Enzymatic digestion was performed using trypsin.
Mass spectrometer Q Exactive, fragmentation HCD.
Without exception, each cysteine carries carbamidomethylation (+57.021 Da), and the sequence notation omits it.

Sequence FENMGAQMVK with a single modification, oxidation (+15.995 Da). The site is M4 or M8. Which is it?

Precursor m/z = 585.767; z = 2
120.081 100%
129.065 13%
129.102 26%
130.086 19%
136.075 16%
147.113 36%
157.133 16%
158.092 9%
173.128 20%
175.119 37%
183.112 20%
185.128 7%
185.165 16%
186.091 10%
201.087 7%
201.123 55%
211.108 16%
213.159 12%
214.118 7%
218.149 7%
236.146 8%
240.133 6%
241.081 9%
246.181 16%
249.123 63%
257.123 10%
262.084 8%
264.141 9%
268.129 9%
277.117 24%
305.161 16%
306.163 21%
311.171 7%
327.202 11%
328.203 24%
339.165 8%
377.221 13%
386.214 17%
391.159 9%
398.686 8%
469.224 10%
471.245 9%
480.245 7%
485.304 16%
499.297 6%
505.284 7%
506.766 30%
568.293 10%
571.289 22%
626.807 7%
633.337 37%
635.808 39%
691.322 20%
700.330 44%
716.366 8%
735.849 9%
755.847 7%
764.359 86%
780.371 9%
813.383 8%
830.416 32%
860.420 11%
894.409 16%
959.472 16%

The site is M4, and the peptide is written FENM[Oxidation]GAQMVK. The site that agrees with y3 at 377.221, y4 at 505.284 and y6 at 633.337 is M4 and not M8.

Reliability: confident, 99%
Peak annotations: [(120.081, "F immonium"), (129.102, "y1-H2O"), (130.086, "y1-NH3"), (147.113, "y1"), (246.181, "y2"), (249.123, "a2"), (257.123, "internal GAQ"), (277.117, "b2"), (377.221, "y3"), (391.159, "b3"), (505.284, "y4"), (633.337, "y6"), (780.371, "y7"), (830.416, "y8-CH4SO"), (894.409, "y8")]